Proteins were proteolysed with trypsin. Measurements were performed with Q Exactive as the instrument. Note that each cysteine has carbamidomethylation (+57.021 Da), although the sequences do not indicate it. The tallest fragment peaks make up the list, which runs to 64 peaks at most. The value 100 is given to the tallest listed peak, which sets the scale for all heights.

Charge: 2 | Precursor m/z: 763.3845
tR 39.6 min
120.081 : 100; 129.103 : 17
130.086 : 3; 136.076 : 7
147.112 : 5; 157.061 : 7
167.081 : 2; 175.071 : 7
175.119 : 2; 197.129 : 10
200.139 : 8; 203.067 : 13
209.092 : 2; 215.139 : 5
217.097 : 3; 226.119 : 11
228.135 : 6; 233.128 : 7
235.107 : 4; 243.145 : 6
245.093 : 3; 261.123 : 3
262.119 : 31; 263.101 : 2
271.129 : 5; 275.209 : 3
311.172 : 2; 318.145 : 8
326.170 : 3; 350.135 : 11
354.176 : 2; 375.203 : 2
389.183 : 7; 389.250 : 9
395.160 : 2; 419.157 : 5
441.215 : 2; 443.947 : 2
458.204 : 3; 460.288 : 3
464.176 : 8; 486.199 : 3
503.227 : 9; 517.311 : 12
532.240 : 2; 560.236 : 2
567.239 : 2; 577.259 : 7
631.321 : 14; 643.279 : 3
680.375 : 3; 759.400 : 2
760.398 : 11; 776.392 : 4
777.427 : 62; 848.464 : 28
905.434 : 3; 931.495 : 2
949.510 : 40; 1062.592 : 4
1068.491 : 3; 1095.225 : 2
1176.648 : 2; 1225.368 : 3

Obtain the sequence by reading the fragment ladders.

Precursor m/z 763.3845 at 2+ works out to 1524.754 Da neutral mass.

y ladder, starting at 19.018 for water plus a proton, read from the C-terminus:
y1 147.112: +128.094 = K
y2 275.209: +128.097 = K
y3 389.250: +114.041 = N
y4 460.288: +71.038 = A
y5 517.311: +57.023 = G
y6 680.375: +163.064 = Y
y7 777.427: +97.052 = P
y8 848.464: +71.037 = A
y9 949.510: +101.046 = T
y10 1062.592: +113.082 = L/I
y11 1176.648: +114.056 = N
Difference between MH+ and the last y ion: 349.11 = a stretch of undetermined residues

Here is the b series, read from the N-terminus and starting from a proton (1.007):
b2 203.067: +202.060 = a gap that may be A + M, or D + S (this step gives no order)
b3 350.135: +147.068 = F
b4 464.176: +114.041 = N
b5 577.259: +113.083 = L/I

From these steps alone: (202.060 Da)FNLTAPYGANKK. I and L are not distinguished.

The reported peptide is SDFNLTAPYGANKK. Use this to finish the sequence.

Gap 202.060 -> SD (202.059)
The peptide's calculated mass is 1524.757 Da.

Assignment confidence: very high, 99%
Peak annotations: 120.08 immonium F, 129.10 y1-H2O+, 130.09 y1-NH3+, 136.08 immonium Y, 147.11 y1+, 175.07 a2+, 197.13 internal-LT-H2O, 200.14 internal-NL-CO, 203.07 b2+, 215.14 internal-LT, 228.14 internal-NL, 233.13 internal-PY-CO, 235.11 internal-DF-CO, 243.15 internal-NK, 261.12 internal-PY, 262.12 internal-FN, 263.10 internal-DF, 275.21 y2+, 318.15 internal-PYG, 350.14 b3+, 375.20 internal-FNL, 389.18 internal-APYG, 389.25 y3+, 460.29 y4+, 464.18 b4+, 503.23 internal-PYGAN, 517.31 y5+, 560.24 b5-NH3+, 577.26 b5+, 631.32 internal-PYGANK, 680.38 y6+, 760.40 y7-NH3+, 777.43 y7+, 848.46 y8+, 931.50 y9-H2O+, 949.51 y9+, 1062.59 y10+, 1176.65 y11+